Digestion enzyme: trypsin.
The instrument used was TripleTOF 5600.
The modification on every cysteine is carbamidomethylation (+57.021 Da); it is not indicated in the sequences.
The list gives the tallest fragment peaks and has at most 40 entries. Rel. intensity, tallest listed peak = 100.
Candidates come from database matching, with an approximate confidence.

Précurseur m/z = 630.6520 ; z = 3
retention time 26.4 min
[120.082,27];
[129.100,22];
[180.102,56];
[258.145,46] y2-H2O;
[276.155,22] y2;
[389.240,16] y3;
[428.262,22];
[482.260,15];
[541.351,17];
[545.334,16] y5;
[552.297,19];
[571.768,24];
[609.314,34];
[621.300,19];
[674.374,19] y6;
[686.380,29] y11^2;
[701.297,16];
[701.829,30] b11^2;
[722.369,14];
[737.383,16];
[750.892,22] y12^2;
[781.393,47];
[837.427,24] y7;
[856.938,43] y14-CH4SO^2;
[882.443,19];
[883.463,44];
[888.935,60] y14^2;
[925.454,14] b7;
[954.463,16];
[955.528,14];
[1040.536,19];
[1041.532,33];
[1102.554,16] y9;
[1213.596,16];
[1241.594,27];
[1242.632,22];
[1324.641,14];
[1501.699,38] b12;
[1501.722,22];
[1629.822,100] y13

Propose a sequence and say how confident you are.
IM(ox)EEIRHQYEGVIEK
Match confidence: 0.99

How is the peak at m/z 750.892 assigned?
For m/z 750.892, the assignment is y12^2: the last 12 residues (EIRHQYEGVIEK), charge 2+.

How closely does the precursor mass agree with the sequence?
We calculate m/z 630.6524, so the error is -0.6 ppm.

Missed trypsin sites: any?
The missed-cleavage count is 1, with no cut after R6.

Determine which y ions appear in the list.
y2, y3, y5, y6, y7, y9, y11, y12, y13 and y14.